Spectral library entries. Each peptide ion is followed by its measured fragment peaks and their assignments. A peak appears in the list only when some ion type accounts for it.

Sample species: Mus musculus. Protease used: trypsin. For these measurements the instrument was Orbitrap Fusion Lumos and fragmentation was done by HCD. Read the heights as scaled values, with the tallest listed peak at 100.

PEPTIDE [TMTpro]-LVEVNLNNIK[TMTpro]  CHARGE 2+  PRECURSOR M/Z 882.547
305.215	61 = whole tag
342.178	5 = internal-NLN
390.304	30 = a1
418.299	82 = b1
451.320	100 = y1
489.373	7 = a2
517.367	50 = b2
564.405	24 = y2
618.416	9 = a3
646.410	82 = b3
678.448	24 = y3
717.484	6 = a4
745.479	40 = b4
775.463	7 = y4-NH3
792.490	28 = y4
859.522	50 = b5
873.550	5 = parent-H2O²⁺
874.039	16 = parent-NH3²⁺
905.573	17 = y5
944.612	5 = a6
972.605	25 = b6
1002.590	8 = y6-NH3
1019.619	30 = y6
1086.648	18 = b7
1118.688	12 = y7
1183.661	7 = b8-NH3
1200.693	23 = b8
1247.733	12 = y8
1346.795	12 = y9
Certainty: confident, 99%

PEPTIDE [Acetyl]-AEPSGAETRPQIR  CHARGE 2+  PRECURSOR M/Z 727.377
102.055	12 = Imm-E
114.055	6 = b1
157.097	5 = internal-PS-CO
175.119	25 = y1
185.092	5 = internal-PS
224.103	4 = internal-PSG-H2O
226.118	3 = internal-PQ
242.114	4 = internal-PSG
243.098	5 = b2
313.151	4 = internal-PSGA
385.736	26 = y6²⁺
442.194	5 = internal-PSGAE
496.289	4 = y4-NH3
513.315	26 = y4
514.287	5 = y9²⁺
597.325	7 = y11-H2O²⁺
597.816	23 = y11-NH3²⁺
606.330	100 = y11²⁺
652.390	4 = y5-NH3
661.846	3 = y12-H2O²⁺
670.852	6 = y12²⁺
718.370	12 = parent-H2O²⁺
753.438	12 = y6-NH3
882.482	11 = y7-NH3
941.434	7 = b9
953.517	6 = y8-NH3
1010.539	16 = y9-NH3
1021.463	3 = b10-NH3
1097.573	20 = y10-NH3
1114.603	3 = y10
1166.541	3 = b11
1194.625	19 = y11-NH3
1211.653	6 = y11
1251.635	14 = a12
1279.626	7 = b12
Certainty: confident, 99%

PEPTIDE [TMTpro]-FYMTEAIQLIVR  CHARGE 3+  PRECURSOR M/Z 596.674
102.055	19 = Imm-E
104.053	22 = Imm-M
120.081	8 = Imm-F
136.076	16 = Imm-Y
175.119	31 = y1
203.102	5 = internal-TE-CO
213.087	6 = internal-TE-H2O
231.098	11 = internal-TE
242.150	13 = internal-IQ
257.161	9 = y2-NH3
274.188	21 = y2
305.214	8 = whole tag
313.186	6 = internal-AIQ
355.235	9 = internal-IQL
387.271	24 = y3
415.216	28 = internal-TEAI
424.288	11 = a1
452.283	65 = b1
500.356	40 = y4
587.351	14 = a2
611.387	17 = y5-NH3
615.346	100 = b2
628.414	72 = y5
718.392	6 = a3
741.498	45 = y6
746.386	51 = b3
812.535	50 = y7
829.423	36 = b4-H2O
847.434	19 = b4
941.577	24 = y8
976.477	25 = b5
1029.502	5 = b6-H2O
1042.626	21 = y9
1047.515	27 = b6
Certainty: confident, 99%

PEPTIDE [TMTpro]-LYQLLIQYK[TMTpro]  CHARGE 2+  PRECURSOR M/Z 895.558
101.071	6 = Imm-Q
136.076	14 = Imm-Y
292.130	12 = internal-YQ
305.215	55 = whole tag
355.235	8 = internal-QLL
390.304	34 = a1
405.214	13 = internal-YQL
418.299	97 = b1
451.321	78 = y1
518.298	8 = internal-YQLL
553.369	10 = a2
581.362	45 = b2
614.383	58 = y2
681.427	13 = a3
709.423	77 = b3
724.434	8 = y3-H2O
725.412	15 = y3-NH3
742.443	50 = y3
794.512	11 = a4
822.506	100 = b4
855.527	37 = y4
887.044	7 = parent-NH3²⁺
907.595	13 = a5
935.590	100 = b5
968.610	31 = y5
1048.675	43 = b6
1081.694	13 = y6
1176.732	22 = b7
1209.751	8 = y7
Certainty: confident, 99%

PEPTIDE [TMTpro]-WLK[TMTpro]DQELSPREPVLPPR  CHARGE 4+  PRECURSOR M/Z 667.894
175.119	42 = y1
305.215	26 = whole tag
352.199	40 = y3-NH3
369.225	28 = y3
491.296	13 = b1
518.845	20 = b3²⁺
576.358	34 = b4²⁺
630.877	86 = y11²⁺
640.388	17 = b5²⁺
663.392	13 = parent-H2O⁴⁺
663.640	18 = parent-NH3⁴⁺
664.380	16 = b11³⁺
678.431	59 = y6
704.909	54 = b6²⁺
729.756	25 = b13³⁺
759.427	100 = y13²⁺
761.450	13 = b7²⁺
767.448	42 = b14³⁺
804.971	15 = b8²⁺
807.473	14 = y7
923.036	34 = b10-NH3²⁺
1043.603	17 = y9-NH3
1243.726	16 = y11-NH3
Certainty: confident, 99%